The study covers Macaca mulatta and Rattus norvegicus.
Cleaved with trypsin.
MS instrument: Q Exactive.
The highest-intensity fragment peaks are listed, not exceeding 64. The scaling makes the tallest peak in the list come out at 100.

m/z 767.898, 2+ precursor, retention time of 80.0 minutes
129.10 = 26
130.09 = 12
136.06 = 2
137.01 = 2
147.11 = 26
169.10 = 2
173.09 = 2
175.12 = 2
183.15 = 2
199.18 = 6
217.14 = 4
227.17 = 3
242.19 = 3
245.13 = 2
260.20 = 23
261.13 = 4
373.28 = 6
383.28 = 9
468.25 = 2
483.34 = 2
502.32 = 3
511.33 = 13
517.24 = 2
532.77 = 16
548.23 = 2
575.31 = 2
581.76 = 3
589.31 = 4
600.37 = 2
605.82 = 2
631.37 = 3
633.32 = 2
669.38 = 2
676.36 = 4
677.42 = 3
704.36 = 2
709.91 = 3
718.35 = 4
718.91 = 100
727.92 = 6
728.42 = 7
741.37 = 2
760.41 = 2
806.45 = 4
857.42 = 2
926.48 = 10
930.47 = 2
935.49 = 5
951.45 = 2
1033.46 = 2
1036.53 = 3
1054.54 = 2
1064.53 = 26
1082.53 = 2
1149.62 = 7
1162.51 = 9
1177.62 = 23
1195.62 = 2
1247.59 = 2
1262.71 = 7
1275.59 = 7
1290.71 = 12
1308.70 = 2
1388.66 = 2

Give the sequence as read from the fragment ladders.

The 2+ precursor ion, m/z 767.898, has neutral mass 1533.781 Da.

Starting from water plus a proton (19.018), the y series reads from the C-terminus:
y1 147.11: +128.09 = K
y2 260.20: +113.09 = L/I
y3 373.28: +113.08 = L/I
y4 502.32: +129.04 = E
y5 631.37: +129.05 = E
y6 760.41: +129.04 = E
From the last y ion to the whole peptide (MH+): 774.38 = residues left unassigned

Stepping through the b ions from the N-terminus, beginning from a proton (1.007):
b2 227.17: +226.16 = perhaps L/I + L/I
b3 383.28: +156.11 = R
b4 511.33: +128.05 = Q
b? 1033.46: +522.13 = residues left unassigned
b? 1162.51: +129.05 = E
b? 1275.59: +113.08 = L/I
MH+ less water exceeds the last b ion by 241.19, corresponding to a gap consistent with K + L/I

Joining the ladders at b 511.33 and y 760.41: 264.06 = residues left unassigned

Reading, N- to C-terminus: [226.16 Da]RQ[264.06 Da]EEELLK (unresolved stretches are given as masses). Read L as L or I.

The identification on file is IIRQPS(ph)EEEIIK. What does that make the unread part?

The gap of 226.16 is II, calculated 226.168.
The gap of 264.06 is PS(ph), calculated 264.051.
Its calculated mass is 1533.780 Da, and the precursor gives 1533.781.

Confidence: secure
Assigned peaks:
129.10 y1-H2O
130.09 y1-NH3
147.11 y1
199.18 a2
227.17 b2
242.19 y2-H2O
260.20 y2
373.28 y3
383.28 b3
468.25 b8-H3PO4 2+
483.34 a4
502.32 y4
511.33 b4
517.24 b8 2+
532.77 b9-H3PO4 2+
581.76 b9 2+
589.31 b10-H3PO4 2+
605.82 y10-H3PO4 2+
631.37 y5
718.91 parent-H3PO4 2+
760.41 y6
806.45 b7-H3PO4
926.48 y8-H3PO4
935.49 b8-H3PO4
1033.46 b8
1054.54 y9-H3PO4
1064.53 b9-H3PO4
1162.51 b9
1177.62 b10-H3PO4
1275.59 b10
1290.71 b11-H3PO4